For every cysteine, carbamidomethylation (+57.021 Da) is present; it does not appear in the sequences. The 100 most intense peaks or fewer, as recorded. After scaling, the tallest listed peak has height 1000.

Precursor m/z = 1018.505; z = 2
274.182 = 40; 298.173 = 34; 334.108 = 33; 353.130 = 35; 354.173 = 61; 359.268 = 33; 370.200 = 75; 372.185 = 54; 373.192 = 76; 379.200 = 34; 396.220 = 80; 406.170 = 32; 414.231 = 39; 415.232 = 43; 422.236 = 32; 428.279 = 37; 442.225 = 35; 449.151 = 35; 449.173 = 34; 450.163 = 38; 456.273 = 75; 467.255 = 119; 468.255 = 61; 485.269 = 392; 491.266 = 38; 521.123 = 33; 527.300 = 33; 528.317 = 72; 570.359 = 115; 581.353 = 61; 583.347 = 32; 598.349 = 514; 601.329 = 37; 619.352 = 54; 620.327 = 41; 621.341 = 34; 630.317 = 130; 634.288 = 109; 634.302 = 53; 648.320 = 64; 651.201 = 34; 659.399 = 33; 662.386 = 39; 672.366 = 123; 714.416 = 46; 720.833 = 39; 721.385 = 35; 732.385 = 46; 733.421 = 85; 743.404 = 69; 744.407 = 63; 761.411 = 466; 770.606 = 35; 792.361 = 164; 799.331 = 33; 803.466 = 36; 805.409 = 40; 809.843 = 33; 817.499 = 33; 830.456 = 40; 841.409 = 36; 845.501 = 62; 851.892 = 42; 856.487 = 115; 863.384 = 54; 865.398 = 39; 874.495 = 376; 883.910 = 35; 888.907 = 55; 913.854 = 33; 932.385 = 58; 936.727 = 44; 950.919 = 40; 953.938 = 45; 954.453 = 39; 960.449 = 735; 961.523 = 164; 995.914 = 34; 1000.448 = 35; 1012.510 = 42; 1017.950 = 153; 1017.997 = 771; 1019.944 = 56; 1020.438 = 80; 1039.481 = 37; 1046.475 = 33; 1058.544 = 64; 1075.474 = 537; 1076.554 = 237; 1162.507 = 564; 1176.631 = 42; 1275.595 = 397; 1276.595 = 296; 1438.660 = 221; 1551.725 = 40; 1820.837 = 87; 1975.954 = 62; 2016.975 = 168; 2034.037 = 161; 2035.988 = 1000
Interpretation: LSAAAALYLSDPAGTCAEVR
Chance of being right: 0.90
Chemical formula: C87H142N24O30S
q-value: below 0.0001
Protein's organism: Bos taurus
Neutral mass: 2034.995 Da
Order not shown by the fragments: L1-A5, P12-A13, G14-T15, C16-E18, V19-R20
Peak annotations: {"274.182": "y2+", "634.288": "y5+", "792.361": "y7+", "960.449": "y9+", "1075.474": "y10+", "1162.507": "y11+", "1275.595": "y12+", "1438.660": "y13+", "1551.725": "y14+", "414.231": "b5+", "485.269": "b6+", "598.349": "b7+", "761.411": "b8+", "874.495": "b9+", "961.523": "b10+", "1076.554": "b11+", "396.220": "b5-H2O+", "467.255": "b6-H2O+", "743.404": "b8-H2O+", "856.487": "b9-H2O+", "1058.544": "b11-H2O+", "570.359": "a7+", "733.421": "a8+", "2035.988": "parent+", "468.255": "b6-H2O+ isotope", "744.407": "b8-H2O+ isotope", "1276.595": "y12+ isotope"}

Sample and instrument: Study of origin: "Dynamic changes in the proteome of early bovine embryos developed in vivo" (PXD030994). The sample was prepared from Bos taurus. Sample conditions: strain: Holstein (donor dams); material: pooled embryos; setting: developed in vivo; time: blastocyst. Digested with trypsin. For these measurements the instrument was timsTOF Pro.